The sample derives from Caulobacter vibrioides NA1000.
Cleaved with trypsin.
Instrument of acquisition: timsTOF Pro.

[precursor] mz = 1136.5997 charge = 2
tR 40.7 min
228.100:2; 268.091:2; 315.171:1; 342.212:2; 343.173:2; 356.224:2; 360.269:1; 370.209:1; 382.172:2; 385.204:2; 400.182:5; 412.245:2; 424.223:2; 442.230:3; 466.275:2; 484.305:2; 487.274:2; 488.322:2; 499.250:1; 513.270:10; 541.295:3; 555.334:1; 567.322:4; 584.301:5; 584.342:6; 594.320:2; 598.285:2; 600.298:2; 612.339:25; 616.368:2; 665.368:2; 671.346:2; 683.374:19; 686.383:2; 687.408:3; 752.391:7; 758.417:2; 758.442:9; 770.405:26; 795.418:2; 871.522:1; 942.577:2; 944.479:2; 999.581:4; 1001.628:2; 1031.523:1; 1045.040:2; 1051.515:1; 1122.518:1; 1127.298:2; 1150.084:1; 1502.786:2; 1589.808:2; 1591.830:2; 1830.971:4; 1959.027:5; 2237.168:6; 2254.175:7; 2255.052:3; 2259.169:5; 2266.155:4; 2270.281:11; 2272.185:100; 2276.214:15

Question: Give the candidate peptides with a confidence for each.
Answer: ALEAGAVASPDQYGALAAQEVLK
Certainty: 99%

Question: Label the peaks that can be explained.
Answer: 385.204 is b4, 400.182 is int(AAQE), 424.223 is b5-H2O, 442.230 is b5, 513.270 is b6, 584.342 is a7, 594.320 is b7-H2O, 612.339 is b7, 616.368 is y5, 665.368 is b8-H2O, 683.374 is b8, 687.408 is y6, 752.391 is b9-H2O, 758.442 is y7, 770.405 is b9, 795.418 is y15^2, 871.522 is y8, 942.577 is y9, 944.479 is y19^2, 999.581 is y10, 1502.786 is y14, 1589.808 is y15, 1830.971 is y18, 1959.027 is y20, 2272.185 is precursor

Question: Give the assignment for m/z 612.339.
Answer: Ion b7 is the peak at m/z 612.339: the first 7 residues (ALEAGAV), charge 1+.

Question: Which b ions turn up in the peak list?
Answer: b4, b5, b6, b7, b8 and b9.

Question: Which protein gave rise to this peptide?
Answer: Glutathione hydrolase proenzyme (CCNA_00103, A0A0H3C2R7), residues 35 to 57.